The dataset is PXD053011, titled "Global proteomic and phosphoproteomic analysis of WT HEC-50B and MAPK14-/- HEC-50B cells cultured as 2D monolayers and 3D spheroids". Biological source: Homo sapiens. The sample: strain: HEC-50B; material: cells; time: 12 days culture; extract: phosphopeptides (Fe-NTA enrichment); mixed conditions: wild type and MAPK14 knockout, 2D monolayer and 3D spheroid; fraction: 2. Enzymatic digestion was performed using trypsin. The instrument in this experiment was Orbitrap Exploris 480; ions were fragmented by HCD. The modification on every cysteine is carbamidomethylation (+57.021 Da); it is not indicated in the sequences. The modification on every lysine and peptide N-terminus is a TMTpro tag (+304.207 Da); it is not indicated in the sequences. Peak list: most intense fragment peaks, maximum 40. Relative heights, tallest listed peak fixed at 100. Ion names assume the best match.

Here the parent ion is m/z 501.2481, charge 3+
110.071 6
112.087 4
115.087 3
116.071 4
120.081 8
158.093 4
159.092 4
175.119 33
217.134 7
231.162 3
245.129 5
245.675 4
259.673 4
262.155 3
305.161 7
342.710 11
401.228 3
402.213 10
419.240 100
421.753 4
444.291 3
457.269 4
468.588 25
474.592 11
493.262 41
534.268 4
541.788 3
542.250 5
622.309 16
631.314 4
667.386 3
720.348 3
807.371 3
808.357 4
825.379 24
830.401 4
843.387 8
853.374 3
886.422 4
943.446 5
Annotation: 112.09 imm. R-NH3; 120.08 imm. F; 158.09 y1-NH3; 159.09 imm. W; 175.12 y1; 217.13 PF-CO internal; 231.16 b1++; 245.13 PF internal; 259.67 b2++; 305.16 y2-NH3; 342.71 b4-H3PO4++; 401.23 y3-H2O; 402.21 y3-NH3; 419.24 y3; 468.59 prec-H3PO4+++; 493.26 b6-H3PO4++; 534.27 y4; 541.79 b7-H3PO4++; 542.25 b6++; 720.35 y5; 886.42 y7-H3PO4; 943.45 y8-H3PO4
Peptide matches: {"RGPS(+79.97)WDPFR": 0.99}
Monoisotopic mass: 1500.7200 Da; Matched intensity: 73%; Cleavages seen: 6 of 8; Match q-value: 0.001; Neutral mass: 1500.722 Da; Order taken from the database: P3-S4, P7-F8